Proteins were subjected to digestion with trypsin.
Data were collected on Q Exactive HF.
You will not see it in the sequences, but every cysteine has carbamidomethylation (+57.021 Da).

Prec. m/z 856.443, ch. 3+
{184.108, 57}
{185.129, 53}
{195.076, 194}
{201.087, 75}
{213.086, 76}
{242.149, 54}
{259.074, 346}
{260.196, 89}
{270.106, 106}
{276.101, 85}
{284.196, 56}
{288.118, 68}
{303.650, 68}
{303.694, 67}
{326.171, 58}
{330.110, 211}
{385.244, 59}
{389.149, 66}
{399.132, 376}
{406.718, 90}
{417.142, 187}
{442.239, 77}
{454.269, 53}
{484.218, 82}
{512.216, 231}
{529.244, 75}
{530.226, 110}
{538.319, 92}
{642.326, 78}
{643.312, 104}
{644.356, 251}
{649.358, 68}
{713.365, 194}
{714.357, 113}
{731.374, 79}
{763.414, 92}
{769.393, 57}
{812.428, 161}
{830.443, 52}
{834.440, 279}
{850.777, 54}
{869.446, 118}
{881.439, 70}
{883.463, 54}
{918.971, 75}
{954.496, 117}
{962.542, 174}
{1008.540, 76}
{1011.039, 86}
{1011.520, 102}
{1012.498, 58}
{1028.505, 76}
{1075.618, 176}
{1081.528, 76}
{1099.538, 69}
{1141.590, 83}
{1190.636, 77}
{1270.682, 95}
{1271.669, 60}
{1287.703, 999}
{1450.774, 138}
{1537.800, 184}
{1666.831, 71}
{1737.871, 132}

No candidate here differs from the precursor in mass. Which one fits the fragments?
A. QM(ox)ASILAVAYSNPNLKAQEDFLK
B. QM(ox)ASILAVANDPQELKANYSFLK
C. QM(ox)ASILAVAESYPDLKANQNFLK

Answer: C (QM(ox)ASILAVAESYPDLKANQNFLK).

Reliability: confident, 99%
Fragment matches:
- y2, 260.20
- y5, 649.36
- y6, 763.41
- y7, 834.44
- y8, 962.54
- y9, 1075.62
- y9^2, 538.32
- y10, 1190.64
- y11, 1287.70
- y11^2, 644.36
- y12, 1450.77
- y13, 1537.80
- y13^2, 769.39
- y14, 1666.83
- y15, 1737.87
- y15^2, 869.45
- y16^2, 918.97
- y17^2, 954.50
- y18^2, 1011.04
- b2, 276.10
- b7, 731.37
- b8, 830.44
- y11-NH3, 1270.68
- b2-NH3, 259.07
- b3-NH3, 330.11
- b4-NH3, 417.14
- b5-H2O, 529.24
- b5-NH3, 530.23
- b6-H2O, 642.33
- b6-NH3, 643.31
- b7-H2O, 713.37
- b7-NH3, 714.36
- b8-H2O, 812.43
- b9-H2O, 883.46
- b10-H2O, 1012.50
- b11-H2O, 1099.54
- prec-NH3^3, 850.78
- int(LA), 185.13
- int(AE), 201.09
- int(PD), 213.09
- int(AVA), 242.15
- int(AES-H2O), 270.11
- int(LAV), 284.20
- int(AES), 288.12
- int(PDL), 326.17
- int(ASIL), 385.24
- int(KANQ), 442.24